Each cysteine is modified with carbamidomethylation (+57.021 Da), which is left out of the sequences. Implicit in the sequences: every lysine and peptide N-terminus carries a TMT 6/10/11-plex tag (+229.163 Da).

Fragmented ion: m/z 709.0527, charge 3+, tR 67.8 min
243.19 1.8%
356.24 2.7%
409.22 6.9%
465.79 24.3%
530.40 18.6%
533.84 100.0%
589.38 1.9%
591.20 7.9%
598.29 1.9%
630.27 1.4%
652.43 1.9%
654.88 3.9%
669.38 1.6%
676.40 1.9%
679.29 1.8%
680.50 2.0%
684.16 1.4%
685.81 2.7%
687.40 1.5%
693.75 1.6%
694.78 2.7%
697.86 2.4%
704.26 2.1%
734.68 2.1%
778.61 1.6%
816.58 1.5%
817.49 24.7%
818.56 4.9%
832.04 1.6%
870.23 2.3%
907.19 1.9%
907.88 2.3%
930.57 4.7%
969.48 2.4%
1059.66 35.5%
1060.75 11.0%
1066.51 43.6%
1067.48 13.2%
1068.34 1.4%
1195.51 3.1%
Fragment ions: y_4 = 630.27; y_7 = 969.48; y_8 = 1066.51; y_8²⁺ = 533.84; y_9 = 1195.51; y_10²⁺ = 654.88; b_3 = 591.20; b_4 = 704.26; b_5 = 817.49; b_5²⁺ = 409.22; b_6 = 930.57; b_6²⁺ = 465.79; b_7 = 1059.66; b_7²⁺ = 530.40; b_5 isotope = 818.56; b_7 isotope = 1060.75; y_8 isotope = 1067.48
Top hit: FDVILLEPPLEEYYR (very high, 99%)
Modifications: only the fixed ones; Chemical formula: C99[13C]4H154N19[15N]O28; Monoisotopic mass: 2124.1346 Da; Matched intensity: 87%; Bonds covered: 7 of 14; Species: Homo sapiens; Precursor neutral mass: 2124.136 Da

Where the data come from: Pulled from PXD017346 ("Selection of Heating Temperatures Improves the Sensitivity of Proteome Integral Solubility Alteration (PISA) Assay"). Origin (species): Homo sapiens. Recorded for this sample: material: cell line lysate. Peptides were produced with trypsin as the protease. Run on Orbitrap Fusion, fragmented with CID. Fragments were measured at unit resolution, so match them within 0.5 m/z.